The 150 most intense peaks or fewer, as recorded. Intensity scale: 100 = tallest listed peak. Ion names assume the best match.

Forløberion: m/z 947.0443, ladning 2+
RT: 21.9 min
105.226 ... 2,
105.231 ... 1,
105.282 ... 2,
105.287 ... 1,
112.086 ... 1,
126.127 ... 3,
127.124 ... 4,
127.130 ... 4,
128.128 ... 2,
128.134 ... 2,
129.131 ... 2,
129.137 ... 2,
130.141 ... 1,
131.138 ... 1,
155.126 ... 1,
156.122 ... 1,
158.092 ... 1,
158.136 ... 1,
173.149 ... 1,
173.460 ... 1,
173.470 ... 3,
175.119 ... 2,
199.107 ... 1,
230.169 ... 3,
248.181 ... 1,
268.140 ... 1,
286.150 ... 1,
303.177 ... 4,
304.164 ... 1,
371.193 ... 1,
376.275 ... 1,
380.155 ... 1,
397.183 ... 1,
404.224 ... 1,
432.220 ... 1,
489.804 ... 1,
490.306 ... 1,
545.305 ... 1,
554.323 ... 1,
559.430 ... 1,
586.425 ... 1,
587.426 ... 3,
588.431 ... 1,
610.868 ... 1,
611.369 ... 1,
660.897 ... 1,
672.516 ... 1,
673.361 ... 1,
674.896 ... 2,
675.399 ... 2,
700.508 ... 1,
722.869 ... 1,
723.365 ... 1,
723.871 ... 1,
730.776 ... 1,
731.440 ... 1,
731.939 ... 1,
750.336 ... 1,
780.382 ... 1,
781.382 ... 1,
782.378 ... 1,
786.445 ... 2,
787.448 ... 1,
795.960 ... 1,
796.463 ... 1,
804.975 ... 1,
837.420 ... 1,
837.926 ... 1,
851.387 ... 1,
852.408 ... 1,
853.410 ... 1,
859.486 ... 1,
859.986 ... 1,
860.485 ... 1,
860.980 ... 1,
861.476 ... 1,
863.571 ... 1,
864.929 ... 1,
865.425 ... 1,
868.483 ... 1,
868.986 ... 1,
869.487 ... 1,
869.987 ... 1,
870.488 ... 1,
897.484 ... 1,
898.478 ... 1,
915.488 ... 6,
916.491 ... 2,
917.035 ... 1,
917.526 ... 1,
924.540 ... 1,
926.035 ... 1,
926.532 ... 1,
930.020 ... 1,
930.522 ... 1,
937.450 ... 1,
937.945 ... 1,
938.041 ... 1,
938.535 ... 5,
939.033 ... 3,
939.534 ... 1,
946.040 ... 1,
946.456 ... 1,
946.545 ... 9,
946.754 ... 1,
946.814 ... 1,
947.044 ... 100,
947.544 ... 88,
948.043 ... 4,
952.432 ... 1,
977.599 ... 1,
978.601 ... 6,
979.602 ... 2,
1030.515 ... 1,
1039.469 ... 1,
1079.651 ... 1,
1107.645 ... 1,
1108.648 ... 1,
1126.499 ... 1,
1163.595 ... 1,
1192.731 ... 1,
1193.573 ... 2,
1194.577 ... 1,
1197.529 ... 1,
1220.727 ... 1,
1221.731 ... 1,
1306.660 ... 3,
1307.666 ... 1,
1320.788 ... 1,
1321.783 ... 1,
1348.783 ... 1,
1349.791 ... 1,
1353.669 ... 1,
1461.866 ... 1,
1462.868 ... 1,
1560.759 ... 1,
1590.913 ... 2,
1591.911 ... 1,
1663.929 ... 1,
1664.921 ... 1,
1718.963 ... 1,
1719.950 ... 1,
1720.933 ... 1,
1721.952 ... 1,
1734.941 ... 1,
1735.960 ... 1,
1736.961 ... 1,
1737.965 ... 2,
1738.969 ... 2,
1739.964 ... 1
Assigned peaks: {"175.12": "y(1)", "303.18": "y(2)", "432.22": "y(3)", "545.31": "y(4)", "673.36": "y(5)", "786.45": "y(6)", "915.49": "y(7)", "1030.52": "y(8)", "1193.57": "y(9)", "1306.66": "y(10)", "587.43": "b(1)", "700.51": "b(2)", "863.57": "b(3)", "978.60": "b(4)", "1107.65": "b(5)", "554.32": "b(5)²⁺", "1220.73": "b(6)", "610.87": "b(6)²⁺", "1348.78": "b(7)", "674.90": "b(7)²⁺", "1461.87": "b(8)", "731.44": "b(8)²⁺", "1590.91": "b(9)", "795.96": "b(9)²⁺", "1718.96": "b(10)", "859.99": "b(10)²⁺", "158.09": "y(1)-NH3", "286.15": "y(2)-NH3", "897.48": "y(7)-H2O", "559.43": "a(1)", "672.52": "a(2)", "1079.65": "a(5)", "1192.73": "a(6)", "1320.79": "a(7)", "938.04": "precursor-H2O²⁺", "938.54": "precursor-NH3²⁺", "947.04": "precursor²⁺", "371.19": "int(ELQ)", "112.09": "imm R-NH3", "230.17": "intact tag", "126.13": "tag reporter", "127.12": "tag reporter", "127.13": "tag reporter", "128.13": "tag reporter", "128.13": "tag reporter", "129.13": "tag reporter", "129.14": "tag reporter", "130.14": "tag reporter", "131.14": "tag reporter", "588.43": "b(1) isotope", "611.37": "b(6)²⁺ isotope", "675.40": "b(7)²⁺ isotope", "731.94": "b(8)²⁺ isotope", "787.45": "y(6) isotope", "796.46": "b(9)²⁺ isotope", "860.49": "b(10)²⁺ isotope", "860.98": "b(10)²⁺ 2nd isotope", "861.48": "b(10)²⁺ 3rd isotope", "916.49": "y(7) isotope", "939.03": "precursor-NH3²⁺ isotope", "939.53": "precursor-NH3²⁺ 2nd isotope", "947.54": "precursor²⁺ isotope", "948.04": "precursor²⁺ 2nd isotope", "979.60": "b(4) isotope", "1108.65": "b(5) isotope", "1194.58": "y(9) isotope", "1221.73": "b(6) isotope", "1307.67": "y(10) isotope", "1321.78": "a(7) isotope", "1349.79": "b(7) isotope", "1462.87": "b(8) isotope", "1591.91": "b(9) isotope"}
Putative peptide: [TMT6plex]-K[TMT6plex]LYDELQLEQR [0.99]
Modifications: a TMT 6/10/11-plex tag on the N-terminus and a TMT 6/10/11-plex tag on K1; Calculated mass: 1892.0773 Da; Backbone bonds with an ion: 10 of 10; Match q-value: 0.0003; Precursor neutral mass: 1892.074 Da; Residues the ladder does not order: none

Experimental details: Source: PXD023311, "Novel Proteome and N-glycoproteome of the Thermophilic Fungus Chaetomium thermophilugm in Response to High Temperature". Sample: Thermochaetoides thermophila. Recorded for this sample: strain: CGMCC 3.17990; material: mycelium; medium: CCM medium; time: 3 days growth; temperature: 30, 50 and 55 °C mixed in one TMT set; fraction: 1. For digestion, trypsin was used. MS instrument: Q Exactive Plus | fragmentation: HCD.